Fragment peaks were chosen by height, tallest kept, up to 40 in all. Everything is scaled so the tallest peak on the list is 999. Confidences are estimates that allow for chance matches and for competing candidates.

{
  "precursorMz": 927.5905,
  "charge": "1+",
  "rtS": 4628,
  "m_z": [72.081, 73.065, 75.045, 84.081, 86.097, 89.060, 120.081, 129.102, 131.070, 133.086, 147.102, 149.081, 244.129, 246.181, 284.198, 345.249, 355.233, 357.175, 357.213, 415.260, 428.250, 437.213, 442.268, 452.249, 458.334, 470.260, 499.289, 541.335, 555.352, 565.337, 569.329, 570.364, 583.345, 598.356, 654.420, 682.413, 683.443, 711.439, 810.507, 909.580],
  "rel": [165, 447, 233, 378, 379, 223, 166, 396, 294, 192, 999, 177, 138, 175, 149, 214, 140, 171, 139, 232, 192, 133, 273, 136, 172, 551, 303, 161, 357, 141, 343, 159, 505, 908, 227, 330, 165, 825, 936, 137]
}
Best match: GEGLLIVKV
P(correct): 0.90
Alternative assignments: DAGLLLVVK (0.05)
PTMs: none; Elemental formula: C43H78N10O12; Monoisotopic mass: 926.5801 Da; Explained intensity: 44%; Neutral mass: 926.583 Da; Residues whose order the peaks leave open: G1-L4
Assignments for the leading candidate: 72.081 imm(V); 84.081 imm(K-NH3); 86.097 imm(L/I); 246.181 y2; 284.198 int. GLL; 345.249 y3; 357.175 b4; 442.268 a5; 452.249 b5-H2O; 458.334 y4; 470.260 b5; 555.352 a6; 565.337 b6-H2O; 583.345 b6; 654.420 a7; 682.413 b7; 810.507 b8; 909.580 parent-H2O

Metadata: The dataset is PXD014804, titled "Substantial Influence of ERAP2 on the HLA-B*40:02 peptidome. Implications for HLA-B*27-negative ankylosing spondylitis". This one is from Homo sapiens. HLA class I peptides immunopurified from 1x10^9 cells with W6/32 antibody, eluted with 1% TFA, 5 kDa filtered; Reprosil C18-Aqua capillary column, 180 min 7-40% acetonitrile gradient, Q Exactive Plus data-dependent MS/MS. Conditions of this sample: strain: HMy2.C1R transfected with HLA-B*40:02; material: B lymphoblastoid cells; extract: HLA class I-bound peptides (W6/32 immunoaffinity, acid elution). Keep in mind that nobody digested this sample with a protease before measuring it. Fragmentation was done with HCD.